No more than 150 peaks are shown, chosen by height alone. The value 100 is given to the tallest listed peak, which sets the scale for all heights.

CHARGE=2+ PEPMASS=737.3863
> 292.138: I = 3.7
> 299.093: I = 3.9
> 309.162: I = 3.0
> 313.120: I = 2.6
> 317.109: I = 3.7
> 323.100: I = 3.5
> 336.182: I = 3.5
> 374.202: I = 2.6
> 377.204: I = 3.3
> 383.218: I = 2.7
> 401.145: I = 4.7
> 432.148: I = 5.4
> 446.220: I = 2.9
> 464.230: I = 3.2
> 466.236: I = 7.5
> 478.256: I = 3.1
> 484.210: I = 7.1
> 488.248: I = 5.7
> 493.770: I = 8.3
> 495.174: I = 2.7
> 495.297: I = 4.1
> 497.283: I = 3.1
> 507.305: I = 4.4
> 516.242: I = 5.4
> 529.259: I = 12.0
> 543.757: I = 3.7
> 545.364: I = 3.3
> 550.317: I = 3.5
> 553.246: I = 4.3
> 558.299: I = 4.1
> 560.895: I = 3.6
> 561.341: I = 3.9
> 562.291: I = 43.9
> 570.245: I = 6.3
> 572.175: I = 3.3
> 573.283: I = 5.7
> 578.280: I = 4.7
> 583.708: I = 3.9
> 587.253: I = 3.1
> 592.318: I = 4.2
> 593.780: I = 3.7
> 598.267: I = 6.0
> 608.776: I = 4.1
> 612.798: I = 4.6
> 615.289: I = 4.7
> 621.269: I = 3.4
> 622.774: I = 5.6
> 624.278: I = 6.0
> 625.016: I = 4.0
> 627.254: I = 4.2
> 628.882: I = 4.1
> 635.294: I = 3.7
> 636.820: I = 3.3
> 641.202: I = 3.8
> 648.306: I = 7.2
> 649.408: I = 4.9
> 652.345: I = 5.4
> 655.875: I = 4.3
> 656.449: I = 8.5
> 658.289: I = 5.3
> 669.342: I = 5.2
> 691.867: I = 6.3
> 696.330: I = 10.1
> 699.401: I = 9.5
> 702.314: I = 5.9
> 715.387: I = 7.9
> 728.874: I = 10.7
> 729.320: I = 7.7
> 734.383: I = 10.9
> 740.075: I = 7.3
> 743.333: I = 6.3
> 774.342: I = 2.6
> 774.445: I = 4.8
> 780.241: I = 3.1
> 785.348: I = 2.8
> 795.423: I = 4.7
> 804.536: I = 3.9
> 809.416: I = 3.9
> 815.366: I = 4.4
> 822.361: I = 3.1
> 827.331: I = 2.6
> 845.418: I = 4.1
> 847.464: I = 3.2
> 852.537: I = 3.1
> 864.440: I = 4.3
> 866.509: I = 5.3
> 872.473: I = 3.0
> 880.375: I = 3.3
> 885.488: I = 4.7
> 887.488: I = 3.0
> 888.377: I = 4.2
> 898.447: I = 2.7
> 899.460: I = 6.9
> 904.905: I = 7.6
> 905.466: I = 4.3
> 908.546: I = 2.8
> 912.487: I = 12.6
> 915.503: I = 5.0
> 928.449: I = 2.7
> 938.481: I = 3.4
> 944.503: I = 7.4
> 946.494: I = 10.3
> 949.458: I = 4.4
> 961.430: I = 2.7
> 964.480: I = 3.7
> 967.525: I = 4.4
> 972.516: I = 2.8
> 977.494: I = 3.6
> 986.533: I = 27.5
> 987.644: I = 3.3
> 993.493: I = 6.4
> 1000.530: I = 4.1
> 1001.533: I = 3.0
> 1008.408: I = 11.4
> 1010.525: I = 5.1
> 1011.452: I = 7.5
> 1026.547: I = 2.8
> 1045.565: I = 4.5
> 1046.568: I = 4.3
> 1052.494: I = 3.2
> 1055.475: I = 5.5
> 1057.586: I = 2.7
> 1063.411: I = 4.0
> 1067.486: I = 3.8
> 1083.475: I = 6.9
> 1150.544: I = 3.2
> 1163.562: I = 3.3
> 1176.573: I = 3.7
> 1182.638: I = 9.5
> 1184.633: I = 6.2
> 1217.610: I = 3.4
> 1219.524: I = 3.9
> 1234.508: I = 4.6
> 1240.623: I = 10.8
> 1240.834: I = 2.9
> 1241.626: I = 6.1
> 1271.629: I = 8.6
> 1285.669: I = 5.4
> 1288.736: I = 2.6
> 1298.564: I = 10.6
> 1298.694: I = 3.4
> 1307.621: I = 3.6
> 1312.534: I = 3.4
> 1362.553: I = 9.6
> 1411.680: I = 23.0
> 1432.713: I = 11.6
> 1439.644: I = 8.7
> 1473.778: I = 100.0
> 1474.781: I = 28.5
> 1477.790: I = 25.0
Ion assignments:
* 562.291 = y5
* 774.445 = y7
* 986.533 = y9
* 493.770 = y9(2+)
* 1182.638 = y11
* 655.875 = y12(2+)
* 292.138 = b2
* 488.248 = b4
* 912.487 = b8
* 1163.562 = b11-17
* 728.874 = precursor-17(2+)
* 1473.778 = precursor
* 1474.781 = precursor isotope
Candidates, best first:
1. M[Dioxidation]KPVPDLVPGNFK 35%
2. another sequence or form 65%

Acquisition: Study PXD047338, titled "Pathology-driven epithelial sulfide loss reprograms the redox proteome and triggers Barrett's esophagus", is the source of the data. Sample origin: Homo sapiens. The digesting enzyme was trypsin. Spectra were acquired on timsTOF Pro 2.